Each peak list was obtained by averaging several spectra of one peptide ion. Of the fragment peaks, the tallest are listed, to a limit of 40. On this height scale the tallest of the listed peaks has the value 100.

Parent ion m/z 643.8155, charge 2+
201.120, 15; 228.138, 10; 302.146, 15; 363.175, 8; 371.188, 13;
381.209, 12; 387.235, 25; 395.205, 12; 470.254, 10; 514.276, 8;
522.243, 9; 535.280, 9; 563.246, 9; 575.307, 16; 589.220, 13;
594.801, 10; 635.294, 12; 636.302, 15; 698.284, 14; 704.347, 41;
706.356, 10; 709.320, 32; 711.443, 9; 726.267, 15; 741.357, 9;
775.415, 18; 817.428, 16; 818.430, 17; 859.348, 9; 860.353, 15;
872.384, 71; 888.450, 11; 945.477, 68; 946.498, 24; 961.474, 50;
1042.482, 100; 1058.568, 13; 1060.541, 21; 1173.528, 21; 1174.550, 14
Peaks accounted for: b3 302.146, int YFDY 589.220, p-17(2+) 635.294, y5 709.320, y6 872.384, y8 1042.482, y9 1173.528, y9 iso1 1174.550
Candidate sequences:
  IMGIYFDYHK [99%]
Elemental formula: C62H87N13O15S
Share of listed intensity explained: 34%
Bond coverage: 5 of 9

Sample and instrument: Organism(s): Zea mays. Peptide fragmentation: CID.